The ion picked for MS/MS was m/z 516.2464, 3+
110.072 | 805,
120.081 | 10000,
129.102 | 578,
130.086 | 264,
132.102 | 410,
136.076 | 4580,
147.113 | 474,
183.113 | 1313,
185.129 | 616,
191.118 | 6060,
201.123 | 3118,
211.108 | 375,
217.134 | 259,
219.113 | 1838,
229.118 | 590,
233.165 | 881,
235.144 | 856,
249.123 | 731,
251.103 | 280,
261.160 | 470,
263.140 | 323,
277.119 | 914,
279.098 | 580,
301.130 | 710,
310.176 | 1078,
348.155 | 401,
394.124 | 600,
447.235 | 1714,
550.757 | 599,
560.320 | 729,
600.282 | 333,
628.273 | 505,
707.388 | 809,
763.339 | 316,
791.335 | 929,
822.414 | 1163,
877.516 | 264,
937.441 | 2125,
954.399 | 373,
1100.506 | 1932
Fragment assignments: 147.113 -> y1+ +K, 310.176 -> y2+ +Y, 447.235 -> y3+ +H, 560.320 -> y4+ +L, 707.388 -> y5+ +F, 822.414 -> y6+ +D, 937.441 -> y7+ +D, 550.757 -> y8++ +Y, 219.113 -> b2+ +AF, 348.155 -> b3+ +E, 129.102 -> y1-H2O+, 130.086 -> y1-NH3+, 191.118 -> a2+, 201.123 -> int. EV-CO, 211.108 -> int. EV-H2O, 229.118 -> int. EV, 233.165 -> int. FL-CO, 235.144 -> int. VY-CO, 249.123 -> int. FE-CO, 251.103 -> int. YD-CO, 261.160 -> int. FL, 263.140 -> int. VY, 277.119 -> int. FE, 279.098 -> int. YD, 301.130 -> int. HY, 394.124 -> int. YDD, 110.072 -> H immonium, 120.081 -> F immonium, 136.076 -> Y immonium
Best candidate: AFEVYDDFLHYK (prob. 99%)
Monoisotopic mass: 1545.7140 Da
Precursor error: +2.2 ppm
From protein: Dipeptidyl peptidase 1 (CTSC, P53634)
Protein's organism: Homo sapiens
Measured neutral mass: 1545.717 Da

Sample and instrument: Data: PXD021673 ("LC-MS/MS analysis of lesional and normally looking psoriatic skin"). The analysed material came from Homo sapiens. Digested with trypsin. Acquired on Q Exactive with HCD.